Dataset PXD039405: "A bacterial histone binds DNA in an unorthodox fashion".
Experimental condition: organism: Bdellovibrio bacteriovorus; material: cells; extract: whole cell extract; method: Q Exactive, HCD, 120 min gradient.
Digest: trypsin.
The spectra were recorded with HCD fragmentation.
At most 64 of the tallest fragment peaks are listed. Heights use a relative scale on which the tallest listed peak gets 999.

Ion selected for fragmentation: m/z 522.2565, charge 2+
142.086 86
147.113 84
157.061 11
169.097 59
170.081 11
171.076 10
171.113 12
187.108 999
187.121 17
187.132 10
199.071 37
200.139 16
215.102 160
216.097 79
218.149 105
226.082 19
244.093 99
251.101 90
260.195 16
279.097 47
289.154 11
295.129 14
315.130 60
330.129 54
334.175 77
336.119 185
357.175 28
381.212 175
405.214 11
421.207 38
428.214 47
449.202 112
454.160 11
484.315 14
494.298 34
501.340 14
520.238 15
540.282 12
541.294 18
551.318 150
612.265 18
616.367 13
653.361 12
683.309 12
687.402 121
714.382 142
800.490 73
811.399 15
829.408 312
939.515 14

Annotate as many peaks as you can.
m/z 147.113: y1
m/z 218.149: y2
m/z 381.212: y3
m/z 494.298: y4
m/z 551.318: y5
m/z 714.382: y6
m/z 829.408: y7
m/z 215.102: b2
m/z 330.129: b3
m/z 200.139: y2-18
m/z 811.399: y7-18
m/z 187.108: a2
m/z 171.113: internal-GL
m/z 251.101: internal-DY-28
m/z 279.097: internal-DY
m/z 334.175: internal-YGL
m/z 336.119: internal-DYG
m/z 405.214: internal-GLYA
m/z 449.202: internal-DYGL

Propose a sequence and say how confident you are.
DVDYGLYAK - high, 99%